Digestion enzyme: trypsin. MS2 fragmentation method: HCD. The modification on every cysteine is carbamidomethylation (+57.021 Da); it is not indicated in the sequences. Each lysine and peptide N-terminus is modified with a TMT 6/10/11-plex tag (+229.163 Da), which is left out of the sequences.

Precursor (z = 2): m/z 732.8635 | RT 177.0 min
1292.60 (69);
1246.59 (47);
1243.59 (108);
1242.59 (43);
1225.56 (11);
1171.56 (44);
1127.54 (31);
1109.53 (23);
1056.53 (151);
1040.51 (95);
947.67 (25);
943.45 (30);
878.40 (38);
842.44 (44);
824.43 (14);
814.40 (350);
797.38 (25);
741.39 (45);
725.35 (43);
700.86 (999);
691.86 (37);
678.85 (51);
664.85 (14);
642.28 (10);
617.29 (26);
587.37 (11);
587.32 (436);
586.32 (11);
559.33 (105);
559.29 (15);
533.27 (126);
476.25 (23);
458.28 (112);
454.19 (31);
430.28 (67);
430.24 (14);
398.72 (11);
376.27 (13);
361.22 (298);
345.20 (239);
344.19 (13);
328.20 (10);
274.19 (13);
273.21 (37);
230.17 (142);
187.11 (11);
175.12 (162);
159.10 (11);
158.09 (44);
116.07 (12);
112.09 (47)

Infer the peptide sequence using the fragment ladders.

A precursor at m/z 732.8635 with charge 2+ means a neutral mass of 1463.712 Da.

y-ion ladder, read starting at the C-terminus, from H2O plus a proton (19.018):
y1 175.12: +156.10 = R
y2 274.19: +99.07 = V
y3 361.22: +87.03 = S
y4 476.25: +115.03 = D
y ion 878.40: +402.15 = an unresolved gap
Delta mass, final y ion to intact peptide (MH+): 586.32 = an unresolved gap

b-ion series, N-terminus onward, starting at 1.007 (a proton):
b1 345.20: +344.19 = D with the terminal +229.16
b2 458.28: +113.08 = L/I
b3 587.32: +129.04 = E
b5 741.39: +154.07 = a gap (could be G + P, in either order)
b6 842.44: +101.05 = T

Between the cleavages of b 842.44 and y 476.25, by the precursor mass: 147.04 = M(+15.99)

Together the steps give DLE<gap 154.07>TM[Oxidation]DSVR, with each open stretch written as its mass. Any L could be I.

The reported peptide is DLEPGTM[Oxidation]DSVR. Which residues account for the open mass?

PG accounts for the 154.07 gap (calc. 154.074).
Calculated mass 1463.713 Da; observed 1463.712 Da.

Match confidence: confident
Peak assignments: 700.86 precursor-CH4SO++, 587.32 b3, 814.40 y8-CH4SO, 361.22 y3, 345.20 b1, 175.12 y1, 1056.53 y10-CH4SO, 230.17 tag ion, 458.28 b2, 559.33 a3, 1040.51 b8-CH4SO, 430.28 a2, 112.09 imm. R-NH3, 741.39 b5, 158.09 y1-NH3, 842.44 b6, 878.40 y8, 1127.54 b9-CH4SO, 943.45 y9-CH4SO, 476.25 y4, 559.29 y5-CH4SO, 824.43 b6-H2O, 344.19 y3-NH3, 274.19 y2